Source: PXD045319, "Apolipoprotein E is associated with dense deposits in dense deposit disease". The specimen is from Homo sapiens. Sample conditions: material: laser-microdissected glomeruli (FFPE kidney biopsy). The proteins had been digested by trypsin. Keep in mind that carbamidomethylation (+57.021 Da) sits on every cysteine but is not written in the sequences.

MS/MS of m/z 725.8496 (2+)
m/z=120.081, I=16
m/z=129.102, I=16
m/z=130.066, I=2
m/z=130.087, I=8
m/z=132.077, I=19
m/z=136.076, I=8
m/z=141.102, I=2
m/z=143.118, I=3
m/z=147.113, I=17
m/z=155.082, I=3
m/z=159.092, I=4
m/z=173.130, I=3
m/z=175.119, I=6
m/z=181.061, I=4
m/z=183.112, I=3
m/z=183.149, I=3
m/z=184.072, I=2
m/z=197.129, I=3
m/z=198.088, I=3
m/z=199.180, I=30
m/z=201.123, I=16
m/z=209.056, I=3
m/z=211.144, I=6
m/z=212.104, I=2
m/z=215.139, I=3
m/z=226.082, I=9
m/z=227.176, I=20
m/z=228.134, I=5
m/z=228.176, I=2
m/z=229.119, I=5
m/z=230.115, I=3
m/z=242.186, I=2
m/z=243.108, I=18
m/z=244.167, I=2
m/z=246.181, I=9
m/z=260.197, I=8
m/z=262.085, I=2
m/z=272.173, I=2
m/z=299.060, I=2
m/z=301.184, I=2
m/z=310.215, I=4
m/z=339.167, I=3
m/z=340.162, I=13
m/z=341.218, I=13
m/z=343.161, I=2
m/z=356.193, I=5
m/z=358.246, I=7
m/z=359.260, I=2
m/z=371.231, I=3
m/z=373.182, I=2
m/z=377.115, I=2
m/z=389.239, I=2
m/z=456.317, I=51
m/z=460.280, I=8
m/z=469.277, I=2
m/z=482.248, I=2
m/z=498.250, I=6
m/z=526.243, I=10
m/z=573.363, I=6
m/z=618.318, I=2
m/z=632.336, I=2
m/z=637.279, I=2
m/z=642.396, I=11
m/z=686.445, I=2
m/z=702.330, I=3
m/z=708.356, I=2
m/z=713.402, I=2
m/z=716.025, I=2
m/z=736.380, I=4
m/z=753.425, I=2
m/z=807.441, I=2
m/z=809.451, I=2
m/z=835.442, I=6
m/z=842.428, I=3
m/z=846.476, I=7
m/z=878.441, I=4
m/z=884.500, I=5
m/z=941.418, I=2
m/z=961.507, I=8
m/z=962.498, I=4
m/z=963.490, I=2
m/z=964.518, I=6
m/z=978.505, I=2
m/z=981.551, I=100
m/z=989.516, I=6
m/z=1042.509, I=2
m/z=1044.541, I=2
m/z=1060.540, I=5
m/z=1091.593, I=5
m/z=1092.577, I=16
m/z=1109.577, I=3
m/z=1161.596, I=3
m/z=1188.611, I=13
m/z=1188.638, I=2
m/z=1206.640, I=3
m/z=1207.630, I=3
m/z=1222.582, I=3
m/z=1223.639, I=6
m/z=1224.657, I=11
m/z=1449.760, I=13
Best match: DLNM[Oxidation]DCIIAEIK (fairly confident, 90%)
Modifications: oxidation on M4
Elemental formula: C60H103N15O22S2
Calculated monoisotopic mass: 1449.6844 Da
Precursor error: +0.2 ppm
Matched intensity: 17%
Bond coverage: 10 of 11
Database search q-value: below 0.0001
Order taken from the database: D1-L2
Peak annotations: y1-H2O at 129.102, y1-NH3 at 130.087, y1 at 147.113, a2 at 201.123, b2 at 229.119, y2-H2O at 242.186, y2 at 260.197, b3 at 343.161, y3-H2O at 371.231, y3 at 389.239, y4 at 460.280, y5 at 573.363, y6 at 686.445, y7 at 846.476, y8 at 961.507, y9-CH4SO at 1044.541, y10 at 1222.582
Probably mixed in: LLNQPNQWPLVK/2 at m/z 725.41, with b2 at 227.176, y2 at 246.181, b3 at 341.218, y4 at 456.317, b4 at 469.277, y5 at 642.396, y7 at 884.500, y8 at 981.551